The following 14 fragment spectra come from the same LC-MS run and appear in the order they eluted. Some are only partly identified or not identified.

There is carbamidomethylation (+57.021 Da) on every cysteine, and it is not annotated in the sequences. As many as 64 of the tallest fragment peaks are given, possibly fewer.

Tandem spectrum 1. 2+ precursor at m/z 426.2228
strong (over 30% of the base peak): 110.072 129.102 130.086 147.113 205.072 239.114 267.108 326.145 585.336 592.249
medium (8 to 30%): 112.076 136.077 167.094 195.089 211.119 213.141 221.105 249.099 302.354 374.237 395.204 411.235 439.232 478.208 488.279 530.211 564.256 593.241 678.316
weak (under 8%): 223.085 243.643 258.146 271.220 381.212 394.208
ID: [+27.9949]-THPNNIK
Assignment confidence: 0.85
Bonds covered: 5 of 6
Protein match: ATP synthase subunit gamma, mitochondrial (ATP3, P38077)
Location: 154-160
What each peak is: imm. H at 110.072, y1-H2O at 129.102, y1-NH3 at 130.086, y1 at 147.113, a2 at 239.114, b2-H2O at 249.099, b2 at 267.108, int(PNN) at 326.145, y3 at 374.237, int(PNNI) at 439.232, b4 at 478.208, y4 at 488.279, a5 at 564.256, y5 at 585.336, b5 at 592.249

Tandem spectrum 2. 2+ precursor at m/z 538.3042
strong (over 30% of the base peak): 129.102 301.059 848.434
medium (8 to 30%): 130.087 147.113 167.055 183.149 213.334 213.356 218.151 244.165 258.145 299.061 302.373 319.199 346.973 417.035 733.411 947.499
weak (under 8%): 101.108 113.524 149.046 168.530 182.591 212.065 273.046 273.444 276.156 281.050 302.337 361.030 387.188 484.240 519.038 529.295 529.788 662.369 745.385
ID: KVDATT[+27.9949]ITAK
Assignment confidence: 0.45
Other contenders: KVDAT[+27.9949]TITAK [0.40]
Protein match: External NADH-ubiquinone oxidoreductase 1, mitochondrial (NDE1, P40215)
Location: 354-363
What each peak is, taking the likeliest candidate: a1 at 101.108, y1-H2O at 129.102, y1-NH3 at 130.087, y1 at 147.113, y2 at 218.151, b5^2 at 258.145, y3 at 319.199, int(VDAT) at 387.188, p-H2O^2 at 529.295, p-NH3^2 at 529.788, y6 at 662.369, y7 at 733.411, y8 at 848.434, y9 at 947.499

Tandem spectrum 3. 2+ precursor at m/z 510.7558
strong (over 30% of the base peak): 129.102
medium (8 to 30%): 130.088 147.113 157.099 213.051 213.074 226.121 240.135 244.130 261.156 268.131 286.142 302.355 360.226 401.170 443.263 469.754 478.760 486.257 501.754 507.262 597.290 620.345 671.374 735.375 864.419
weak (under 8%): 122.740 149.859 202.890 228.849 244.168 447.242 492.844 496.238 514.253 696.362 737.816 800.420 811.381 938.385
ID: [+27.9949]-KEDLM[+15.9949]VNK
Assignment confidence: 0.90
Bonds covered: 7 of 7
Protein match: Mitochondrial 2-methylisocitrate lyase ICL2 (ICL2, Q12031)
Location: 360-367
What each peak is: a1 at 129.102, y1-NH3 at 130.088, y1 at 147.113, b1 at 157.099, y2-NH3 at 244.130, y2 at 261.156, b2-H2O at 268.131, b2 at 286.142, y3 at 360.226, b3 at 401.170, y4-CH4SO at 443.263, p-CH4SO^2 at 478.760, a4 at 486.257, b4-H2O at 496.238, p-H2O^2 at 501.754, y4 at 507.262, b4 at 514.253, b5-CH4SO at 597.290, y5 at 620.345, y6-CH4SO at 671.374, b6-CH4SO at 696.362, y6 at 735.375, y7-CH4SO at 800.420, y7 at 864.419

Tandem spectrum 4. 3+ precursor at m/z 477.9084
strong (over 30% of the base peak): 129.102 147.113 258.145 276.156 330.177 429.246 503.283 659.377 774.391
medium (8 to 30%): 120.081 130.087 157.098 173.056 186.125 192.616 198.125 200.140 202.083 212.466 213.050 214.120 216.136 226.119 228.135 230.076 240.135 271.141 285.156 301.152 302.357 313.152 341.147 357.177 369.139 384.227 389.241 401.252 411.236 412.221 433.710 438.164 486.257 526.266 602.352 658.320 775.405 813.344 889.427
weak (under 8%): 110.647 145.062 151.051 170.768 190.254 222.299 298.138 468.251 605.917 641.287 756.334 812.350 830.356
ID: KSNVNDN[+0.9840]GVNLEK
Assignment confidence: 0.99
Bonds covered: 11 of 12
Protein match: Altered inheritance of mitochondria protein 24, mitochondrial (AIM24, P47127)
Location: 343-355
What each peak is: y1-H2O at 129.102, y1-NH3 at 130.087, int(N[+0.9840]G-CO) at 145.062, y1 at 147.113, int(GV) at 157.098, int(N[+0.9840]G) at 173.056, int(NV-CO) at 186.125, b2-H2O at 198.125, int(NL-CO) at 200.140, int(SN) at 202.083, int(NV) at 214.120, b2 at 216.136, int(NL) at 228.135, int(ND) at 230.076, y2-H2O at 258.145, int(GVN) at 271.141, y2 at 276.156, int(SNV) at 301.152, b3-NH3 at 313.152, b3 at 330.177, int(NLE) at 357.177, int(GVNL) at 384.227, y3 at 389.241, a4 at 401.252, b4-H2O at 411.236, b4-NH3 at 412.221, b4 at 429.246, y4-NH3 at 486.257, y4 at 503.283, b5-NH3 at 526.266, y5 at 602.352, b6-NH3 at 641.287, b6 at 658.320, y6 at 659.377, b8-H2O at 812.350, b8-NH3 at 813.344, b8 at 830.356, y8 at 889.427

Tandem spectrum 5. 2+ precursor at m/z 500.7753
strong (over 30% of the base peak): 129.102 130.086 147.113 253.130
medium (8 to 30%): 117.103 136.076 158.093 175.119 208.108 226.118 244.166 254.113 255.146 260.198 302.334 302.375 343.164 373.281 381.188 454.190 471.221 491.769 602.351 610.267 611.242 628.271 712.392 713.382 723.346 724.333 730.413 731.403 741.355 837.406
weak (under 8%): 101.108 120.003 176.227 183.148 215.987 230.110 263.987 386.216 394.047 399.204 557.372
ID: [+27.9949]-NKQNDLIK
Assignment confidence: 0.90
Bonds covered: 5 of 7
Protein match: ER membrane protein complex subunit 2 (EMC2, P47133)
Location: 257-264
What each peak is: imm. K at 101.108, y1-H2O at 129.102, y1-NH3 at 130.086, y1 at 147.113, b2-H2O at 253.130, b2-NH3 at 254.113, y2 at 260.198, int(NDL) at 343.164, y3 at 373.281, b3-H2O at 381.188, b3 at 399.204, int(QNDL) at 471.221, p-H2O^2 at 491.769, y5 at 602.351, b5-H2O at 610.267, b5-NH3 at 611.242, b5 at 628.271, y6-H2O at 712.392, y6-NH3 at 713.382, b6-H2O at 723.346, b6-NH3 at 724.333, y6 at 730.413, b6 at 741.355, b7-NH3 at 837.406

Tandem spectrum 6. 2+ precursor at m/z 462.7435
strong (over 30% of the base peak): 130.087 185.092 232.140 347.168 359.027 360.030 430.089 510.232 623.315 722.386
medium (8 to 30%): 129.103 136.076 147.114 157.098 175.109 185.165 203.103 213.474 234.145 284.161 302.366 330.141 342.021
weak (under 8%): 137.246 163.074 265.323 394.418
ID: TTVLYN[+0.9840]GR
Assignment confidence: 0.99
Bonds covered: 5 of 7
Protein match: ATP-dependent permease PDR12 (PDR12, Q02785)
Location: 367-374
What each peak is: imm. Y at 136.076, a2 at 175.109, b2-H2O at 185.092, b2 at 203.103, y2 at 232.140, b3-H2O at 284.161, y3-NH3 at 330.141, y3 at 347.168, y4 at 510.232, y5 at 623.315, y6 at 722.386

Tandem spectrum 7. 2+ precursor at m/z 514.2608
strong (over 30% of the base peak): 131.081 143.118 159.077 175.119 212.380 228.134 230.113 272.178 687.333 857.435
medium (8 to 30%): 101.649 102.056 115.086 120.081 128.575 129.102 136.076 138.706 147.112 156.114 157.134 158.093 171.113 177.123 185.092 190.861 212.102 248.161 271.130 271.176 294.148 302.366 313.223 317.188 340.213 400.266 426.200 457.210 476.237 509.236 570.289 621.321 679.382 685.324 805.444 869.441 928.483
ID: SAAIDLYM[+15.9949]K
Assignment confidence: 0.99
Bonds covered: 7 of 8
Protein match: Mitochondrial import inner membrane translocase subunit TIM22 (TIM22, Q12328)
Location: 186-194
What each peak is: y1-H2O at 129.102, a2 at 131.081, imm. Y at 136.076, y1 at 147.112, b2 at 159.077, b3-H2O at 212.102, b3 at 230.113, y2 at 294.148, y3 at 457.210, y4 at 570.289, y5-CH4SO at 621.321, y5 at 685.324, y7-CH4SO at 805.444, y7 at 869.441

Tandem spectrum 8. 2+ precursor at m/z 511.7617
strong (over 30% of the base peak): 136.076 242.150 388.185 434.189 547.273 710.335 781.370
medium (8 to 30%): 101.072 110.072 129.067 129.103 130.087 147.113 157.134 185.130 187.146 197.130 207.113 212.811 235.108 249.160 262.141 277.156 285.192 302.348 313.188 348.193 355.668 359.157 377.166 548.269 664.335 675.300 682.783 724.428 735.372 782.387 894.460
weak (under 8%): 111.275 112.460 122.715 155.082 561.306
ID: GALAYIGS[+27.9949]DK
Assignment confidence: 0.90
Bonds covered: 8 of 9
Protein match: External NADH-ubiquinone oxidoreductase 1, mitochondrial (NDE1, P40215)
Location: 495-504
What each peak is: a2 at 101.072, b2 at 129.067, y1-H2O at 129.103, y1-NH3 at 130.087, imm. Y at 136.076, y1 at 147.113, int(AL-CO) at 157.134, int(AL) at 185.130, int(AY-CO) at 207.113, int(AY) at 235.108, b3 at 242.150, int(YI-CO) at 249.160, y2 at 262.141, int(YI) at 277.156, a4 at 285.192, b4 at 313.188, int(LAY) at 348.193, y6^2 at 355.668, y3-H2O at 359.157, y3 at 377.166, y4 at 434.189, y5 at 547.273, y6 at 710.335, y7 at 781.370, y8 at 894.460

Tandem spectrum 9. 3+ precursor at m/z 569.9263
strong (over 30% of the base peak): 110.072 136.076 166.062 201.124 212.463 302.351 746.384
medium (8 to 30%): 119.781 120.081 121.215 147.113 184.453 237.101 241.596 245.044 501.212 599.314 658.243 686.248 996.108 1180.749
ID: [+27.9949]-HAMTGCYLFSHEVK
Assignment confidence: 0.40
What each peak is: imm. H at 110.072, imm. F at 120.081, imm. Y at 136.076, y1 at 147.113, b1 at 166.062, b2 at 237.101, int(FSHE) at 501.212, y5 at 599.314, a6 at 658.243, b6 at 686.248, y6 at 746.384

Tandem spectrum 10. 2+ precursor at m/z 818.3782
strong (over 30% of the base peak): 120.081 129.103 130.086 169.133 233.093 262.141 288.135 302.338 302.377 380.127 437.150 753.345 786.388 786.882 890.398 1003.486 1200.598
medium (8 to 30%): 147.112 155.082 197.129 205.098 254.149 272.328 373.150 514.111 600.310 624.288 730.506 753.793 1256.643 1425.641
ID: [+27.9949]-GFM[+15.9949]GPVIHEQSFDK
Assignment confidence: 0.90
Bonds covered: 9 of 13
Protein match: Delta-1-pyrroline-5-carboxylate dehydrogenase, mitochondrial (PUT2, P07275)
Location: 397-410
What each peak is: imm. F at 120.081, y1-H2O at 129.103, y1-NH3 at 130.086, y1 at 147.112, int(GP) at 155.082, int(PV-CO) at 169.133, int(PV) at 197.129, a2 at 205.098, b2 at 233.093, int(GPV) at 254.149, y2 at 262.141, b4-CH4SO at 373.150, b3 at 380.127, b4 at 437.150, y10^2 at 600.310, y5 at 624.288, y6 at 753.345, y7 at 890.398, y8 at 1003.486, y11 at 1256.643, b13-CH4SO at 1425.641

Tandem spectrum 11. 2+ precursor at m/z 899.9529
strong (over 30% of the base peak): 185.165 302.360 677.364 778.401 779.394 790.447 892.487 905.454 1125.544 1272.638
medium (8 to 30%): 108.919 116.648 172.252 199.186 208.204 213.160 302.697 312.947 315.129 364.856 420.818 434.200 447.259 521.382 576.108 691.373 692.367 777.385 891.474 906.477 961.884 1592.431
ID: IVGGAEFGYDISAGSISR
Assignment confidence: 0.90
Bonds covered: 6 of 17
Protein match: Non-selective voltage-gated ion channel 1 (POR1, P04840)
Location: 147-164
What each peak is: a2 at 185.165, b2 at 213.160, int(GGAE) at 315.129, y7 at 677.364, y8 at 790.447, y9 at 905.454, y11 at 1125.544, y12 at 1272.638

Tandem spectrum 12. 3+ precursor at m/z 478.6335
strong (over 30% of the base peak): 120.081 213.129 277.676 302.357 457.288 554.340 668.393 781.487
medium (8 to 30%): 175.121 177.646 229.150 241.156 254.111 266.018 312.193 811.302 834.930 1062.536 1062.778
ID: [+27.9949]-IVALKDIVPPGKR
Assignment confidence: 0.85
Bonds covered: 7 of 12
Protein match: Mitochondrial import receptor subunit TOM22 (TOM22, P49334)
Location: 62-74
What each peak is: y1 at 175.121, y4^2 at 229.150, b2 at 241.156, y5^2 at 277.676, b3 at 312.193, y4 at 457.288, y5 at 554.340, b6 at 668.393, b7 at 781.487

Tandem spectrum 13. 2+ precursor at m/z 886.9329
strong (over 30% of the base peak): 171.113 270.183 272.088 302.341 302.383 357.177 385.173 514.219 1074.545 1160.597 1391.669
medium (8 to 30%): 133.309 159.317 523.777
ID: [+27.9949]-ENLEVSGENVVEADLK
Assignment confidence: 0.40
What each peak is: b2 at 272.088, a3 at 357.177, b3 at 385.173, b4 at 514.219, y11 at 1160.597

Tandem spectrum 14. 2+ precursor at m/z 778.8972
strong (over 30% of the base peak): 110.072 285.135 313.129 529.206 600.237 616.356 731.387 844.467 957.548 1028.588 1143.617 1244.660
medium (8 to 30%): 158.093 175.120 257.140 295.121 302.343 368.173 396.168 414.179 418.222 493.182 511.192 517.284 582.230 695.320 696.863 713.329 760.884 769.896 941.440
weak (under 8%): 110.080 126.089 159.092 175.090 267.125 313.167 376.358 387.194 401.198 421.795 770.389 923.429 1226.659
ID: [+27.9949]-FHTDAIIDVVGWR
Assignment confidence: 0.90
Bonds covered: 10 of 12
Protein match: 2-oxoglutarate dehydrogenase, mitochondrial (KGD1, P20967)
Location: 492-504
What each peak is: imm. H at 110.072, y1-NH3 at 158.093, imm. W at 159.092, y1 at 175.120, a2 at 285.135, b2-H2O at 295.121, b2 at 313.129, b3-H2O at 396.168, y3-NH3 at 401.198, b3 at 414.179, y3 at 418.222, b4-H2O at 511.192, y4 at 517.284, b4 at 529.206, b5-H2O at 582.230, b5 at 600.237, y5 at 616.356, b6-H2O at 695.320, b6 at 713.329, y6 at 731.387, p-H2O^2 at 769.896, p-NH3^2 at 770.389, y7 at 844.467, b8-H2O at 923.429, b8 at 941.440, y8 at 957.548, y9 at 1028.588, y10 at 1143.617, y11-H2O at 1226.659, y11 at 1244.660

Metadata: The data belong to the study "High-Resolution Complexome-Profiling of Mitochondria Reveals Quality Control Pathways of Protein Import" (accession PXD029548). The sample under study is from Saccharomyces cerevisiae. Mitochondria (1 mg) isolated by differential centrifugation, solubilised in 1% digitonin, separated by blue native gradient PAGE, cryo-sliced (300 µm); slices digested and analysed by LC-MS/MS on an Orbitrap Exploris 480. Sample conditions: material: isolated mitochondria; extract: digitonin-solubilised protein complexes, blue native gel slice; fraction: gel slice 113. Cleaved with trypsin. Spectrometer: Orbitrap Exploris 480.